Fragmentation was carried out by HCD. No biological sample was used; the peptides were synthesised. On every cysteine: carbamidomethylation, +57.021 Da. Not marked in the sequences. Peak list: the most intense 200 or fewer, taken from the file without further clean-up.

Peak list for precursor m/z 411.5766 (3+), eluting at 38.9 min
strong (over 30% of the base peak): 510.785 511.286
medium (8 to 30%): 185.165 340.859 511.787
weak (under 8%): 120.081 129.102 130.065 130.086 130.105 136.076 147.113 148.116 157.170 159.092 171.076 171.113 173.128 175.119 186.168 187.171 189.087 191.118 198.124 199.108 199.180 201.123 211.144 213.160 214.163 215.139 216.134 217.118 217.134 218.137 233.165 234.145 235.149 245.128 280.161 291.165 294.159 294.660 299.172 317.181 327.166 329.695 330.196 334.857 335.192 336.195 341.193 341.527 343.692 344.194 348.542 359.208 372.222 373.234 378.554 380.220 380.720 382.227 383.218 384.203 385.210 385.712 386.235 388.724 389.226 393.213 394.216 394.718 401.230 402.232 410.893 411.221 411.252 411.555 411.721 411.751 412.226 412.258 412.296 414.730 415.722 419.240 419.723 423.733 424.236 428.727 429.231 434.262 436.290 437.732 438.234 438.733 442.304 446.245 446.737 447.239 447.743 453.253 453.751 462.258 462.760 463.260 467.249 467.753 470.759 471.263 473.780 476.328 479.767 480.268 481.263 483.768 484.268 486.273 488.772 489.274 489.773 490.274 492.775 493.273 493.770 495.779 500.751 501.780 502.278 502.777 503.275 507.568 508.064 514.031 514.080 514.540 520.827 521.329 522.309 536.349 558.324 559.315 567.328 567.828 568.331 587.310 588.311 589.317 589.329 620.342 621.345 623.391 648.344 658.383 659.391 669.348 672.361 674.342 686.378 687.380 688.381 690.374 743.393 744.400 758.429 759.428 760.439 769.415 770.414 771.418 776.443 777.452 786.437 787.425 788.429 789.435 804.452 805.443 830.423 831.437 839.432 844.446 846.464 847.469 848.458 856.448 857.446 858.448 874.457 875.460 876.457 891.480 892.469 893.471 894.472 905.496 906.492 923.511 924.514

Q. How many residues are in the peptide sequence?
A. The peptide has 10 residues.

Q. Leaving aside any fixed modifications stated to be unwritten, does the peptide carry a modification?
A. No, nothing to report.

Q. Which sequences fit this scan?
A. VIPFRWVTSK
Confidence: 0.99

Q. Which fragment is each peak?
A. y1 = 147.113; y2 = 234.145; y3 = 335.192; y4 = 434.262; y5 = 620.342; y6 = 776.443; y6 2+ = 388.724; y7 = 923.511; y7 2+ = 462.258; y8 2+ = 510.785; y8 3+ = 340.859; y9 2+ = 567.328; y9 3+ = 378.554; b2 = 213.160; y1-H2O = 129.102; y1-NH3 = 130.086; y2-H2O = 216.134; y2-NH3 = 217.118; y3-H2O = 317.181; y6-H2O = 758.429; y7-H2O = 905.496; y7-NH3 = 906.492; y7-H2O 2+ = 453.253; y8-H2O 2+ = 501.780; y9-H2O 2+ = 558.324; a2 = 185.165; internal TS-H2O = 171.076; internal VT-CO = 173.128; internal TS = 189.087; internal VT = 201.123; internal IP = 211.144; internal PF-CO = 217.134; internal PF = 245.128; internal PFR = 401.230; internal PFRW = 587.310; internal FRWV = 589.329; internal PFRWV = 686.378; internal PFRWVT = 787.425; imm(F) = 120.081; y1-H2O iso1 = 130.105; y1 iso1 = 148.116; a2 iso1 = 186.168; a2 iso2 = 187.171; b2 iso1 = 214.163; internal PF-CO iso1 = 218.137; y2 iso1 = 235.149; y3 iso1 = 336.195; y8 3+ iso1 = 341.193; y8 3+ iso2 = 341.527; y6 2+ iso1 = 389.226; internal PFR iso1 = 402.232; y7-H2O 2+ iso1 = 453.751; y7 2+ iso1 = 462.760; y7 2+ iso2 = 463.260; y8-H2O 2+ iso1 = 502.278; y8-H2O 2+ iso2 = 502.777; y8-H2O 2+ iso3 = 503.275; y8 2+ iso1 = 511.286; y8 2+ iso2 = 511.787; y9 2+ iso1 = 567.828; y9 2+ iso2 = 568.331; internal PFRW iso1 = 588.311; internal PFRW iso2 = 589.317; y5 iso1 = 621.345; internal PFRWV iso1 = 687.380; internal PFRWV iso2 = 688.381; y6 iso1 = 777.452; internal PFRWVT iso1 = 788.429; internal PFRWVT iso2 = 789.435; y7 iso1 = 924.514